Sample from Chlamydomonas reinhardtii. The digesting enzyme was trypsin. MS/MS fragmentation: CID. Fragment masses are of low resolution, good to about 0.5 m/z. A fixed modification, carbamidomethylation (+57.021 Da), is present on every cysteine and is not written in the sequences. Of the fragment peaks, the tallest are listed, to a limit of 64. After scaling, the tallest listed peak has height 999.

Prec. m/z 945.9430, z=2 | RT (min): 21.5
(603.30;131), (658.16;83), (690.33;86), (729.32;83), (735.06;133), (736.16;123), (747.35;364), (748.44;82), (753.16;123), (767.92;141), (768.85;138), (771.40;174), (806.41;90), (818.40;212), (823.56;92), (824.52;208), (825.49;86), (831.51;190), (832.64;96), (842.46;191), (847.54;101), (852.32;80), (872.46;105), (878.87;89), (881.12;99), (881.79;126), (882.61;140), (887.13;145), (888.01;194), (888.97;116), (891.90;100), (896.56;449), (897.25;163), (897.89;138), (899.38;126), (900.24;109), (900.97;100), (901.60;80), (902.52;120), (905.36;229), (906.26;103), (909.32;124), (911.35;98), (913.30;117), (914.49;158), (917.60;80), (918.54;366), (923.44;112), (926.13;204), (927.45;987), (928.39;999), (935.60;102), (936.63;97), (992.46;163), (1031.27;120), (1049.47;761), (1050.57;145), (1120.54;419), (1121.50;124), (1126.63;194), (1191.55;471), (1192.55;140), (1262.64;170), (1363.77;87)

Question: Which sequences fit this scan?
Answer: IIDDATAAAGSSAGSGGGGGGGGK
Confidence in the match: secure, 99%

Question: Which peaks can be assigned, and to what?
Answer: 603.30: y9 | 690.33: y10 | 747.35: y11 | 818.40: y12 | 905.36: y13 | 992.46: y14 | 1049.47: y15 | 1120.54: y16 | 1191.55: y17 | 1262.64: y18 | 1363.77: y19 | 771.40: b8 | 842.46: b9 | 899.38: b10 | 729.32: y11-H2O | 824.52: b9-H2O | 1126.63: b13-H2O | 748.44: y11 isotope | 825.49: b9-H2O isotope | 906.26: y13 isotope | 1050.57: y15 isotope | 1121.50: y16 isotope | 1192.55: y17 isotope

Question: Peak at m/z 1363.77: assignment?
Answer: m/z 1363.77 is due to y19, that is, the last 19 residues (TAAAGSSAGSGGGGGGGGK), charge 1+.

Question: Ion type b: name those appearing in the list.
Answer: b8, b9 and b10.